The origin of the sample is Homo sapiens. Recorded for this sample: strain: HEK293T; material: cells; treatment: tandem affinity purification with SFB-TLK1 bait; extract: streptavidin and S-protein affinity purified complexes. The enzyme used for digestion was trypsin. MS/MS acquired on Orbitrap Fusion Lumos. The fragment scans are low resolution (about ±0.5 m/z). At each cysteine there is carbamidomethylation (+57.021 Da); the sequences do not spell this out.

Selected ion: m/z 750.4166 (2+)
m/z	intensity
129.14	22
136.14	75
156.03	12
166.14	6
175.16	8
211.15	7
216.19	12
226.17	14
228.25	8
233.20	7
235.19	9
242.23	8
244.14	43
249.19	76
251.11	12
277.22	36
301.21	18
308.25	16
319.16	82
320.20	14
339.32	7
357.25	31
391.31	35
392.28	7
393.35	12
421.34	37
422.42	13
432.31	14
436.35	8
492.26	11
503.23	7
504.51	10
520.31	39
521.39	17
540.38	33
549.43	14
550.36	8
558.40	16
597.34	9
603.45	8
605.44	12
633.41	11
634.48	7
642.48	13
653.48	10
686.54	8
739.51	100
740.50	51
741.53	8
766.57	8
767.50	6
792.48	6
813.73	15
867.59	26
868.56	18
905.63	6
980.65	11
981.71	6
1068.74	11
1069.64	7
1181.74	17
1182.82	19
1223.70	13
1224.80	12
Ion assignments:
a2	249.19
b2	277.22
y2-18	301.21
y2	319.16
b3	391.31
b3 M+1	392.28
y3	432.31
a4	492.26
b4-17	503.23
b4	520.31
b4 M+1	521.39
y10-18(2+)	603.45
a5	605.44
b5	633.41
y5	642.48
y6	739.51
y6 M+1	740.50
y7	867.59
y7 M+1	868.56
y8	980.65
y8 M+1	981.71
b9	1068.74
b9 M+1	1069.64
b10	1181.74
y10	1223.70
y10 M+1	1224.80
Proposed sequence: YLNEIKPPIIHY (0.99)
Mods: none
Theoretical neutral mass: 1498.8184 Da
Precursor mass error: +0.2 ppm
Matched intensity: 54%
Observed mass: 1498.819 Da
Cleavage: one end was not made by the enzyme
Residues the ladder does not order: Y1-L2, P8-I9, H11-Y12